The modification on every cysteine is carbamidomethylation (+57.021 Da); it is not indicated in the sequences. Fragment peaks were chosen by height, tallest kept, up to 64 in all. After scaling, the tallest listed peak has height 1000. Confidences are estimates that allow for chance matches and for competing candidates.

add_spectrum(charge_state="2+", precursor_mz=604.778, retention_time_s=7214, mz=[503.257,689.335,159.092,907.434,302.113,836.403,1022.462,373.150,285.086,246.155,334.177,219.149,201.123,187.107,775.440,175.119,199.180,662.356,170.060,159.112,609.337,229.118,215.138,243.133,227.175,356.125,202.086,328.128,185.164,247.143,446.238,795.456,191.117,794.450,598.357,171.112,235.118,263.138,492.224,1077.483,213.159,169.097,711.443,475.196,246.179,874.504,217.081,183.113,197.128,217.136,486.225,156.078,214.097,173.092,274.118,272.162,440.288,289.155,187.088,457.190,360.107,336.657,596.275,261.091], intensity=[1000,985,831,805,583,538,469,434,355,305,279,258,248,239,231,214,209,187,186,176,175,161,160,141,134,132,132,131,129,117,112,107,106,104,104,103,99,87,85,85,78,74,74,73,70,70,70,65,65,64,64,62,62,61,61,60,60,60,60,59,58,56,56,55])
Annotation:
y1	175.119
y2	246.155
y4	446.238
y5	503.257
y6	689.335
y7	836.403
y8	907.434
y9	1022.462
b2	302.113
b3	373.150
y5-NH3	486.225
y6-NH3++	336.657
a2	274.118
imm. W	159.092
Likeliest peptide: WDAFWGAEAR
Conf.: 99%
Competing matches: none close
Molecular formula: C57H73N15O15
Bonds covered: 8 of 9
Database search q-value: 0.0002
Organism: Aquifex aeolicus
Cleavage: one end was not made by the enzyme

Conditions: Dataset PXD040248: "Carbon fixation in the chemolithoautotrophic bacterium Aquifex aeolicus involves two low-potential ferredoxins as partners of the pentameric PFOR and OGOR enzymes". organism=Aquifex aeolicus. Experimental condition: strain: VF5; material: cells; medium: SME mineral medium with thiosulfate under H2/CO2; time: late exponential phase; extract: total protein extract (5% SDS), S-Trap digestion. Proteins were cut into peptides with trypsin. Mass spectrometer Q Exactive, fragmentation HCD.